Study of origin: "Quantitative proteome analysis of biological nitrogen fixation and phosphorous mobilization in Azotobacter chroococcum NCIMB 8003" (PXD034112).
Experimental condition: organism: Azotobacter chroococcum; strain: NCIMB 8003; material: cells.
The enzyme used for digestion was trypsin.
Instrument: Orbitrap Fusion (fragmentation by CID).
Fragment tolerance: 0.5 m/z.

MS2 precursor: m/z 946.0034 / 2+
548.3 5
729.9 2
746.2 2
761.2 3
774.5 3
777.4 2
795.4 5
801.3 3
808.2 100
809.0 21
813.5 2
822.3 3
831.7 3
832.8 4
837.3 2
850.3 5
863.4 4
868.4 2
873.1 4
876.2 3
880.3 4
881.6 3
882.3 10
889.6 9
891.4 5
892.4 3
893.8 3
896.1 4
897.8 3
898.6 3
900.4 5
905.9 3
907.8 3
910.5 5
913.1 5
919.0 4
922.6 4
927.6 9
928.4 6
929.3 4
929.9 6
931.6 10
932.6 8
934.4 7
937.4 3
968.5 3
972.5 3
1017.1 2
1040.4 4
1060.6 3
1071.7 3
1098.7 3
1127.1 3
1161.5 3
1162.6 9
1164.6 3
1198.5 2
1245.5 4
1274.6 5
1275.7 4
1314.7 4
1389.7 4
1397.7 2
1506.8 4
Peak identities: y4 = 548.3; y6-NH3 = 777.4; y13^2 = 808.2; b7-H2O = 813.5; y14^2 = 889.6; y7 = 931.6; y8 = 1060.6; y10 = 1274.6; y10 M+1 = 1275.7; y11 = 1389.7; b12 = 1506.8
Candidate peptides:
* LYPQDITEHFVYLPR (0.99)
Intensity explained: 40% | Cleavages seen: 8 of 14 | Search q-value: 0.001 | Neutral mass: 1889.992 Da | Residues whose order the peaks leave open: P3-Q4, I6-T7, H9-V11, L13-R15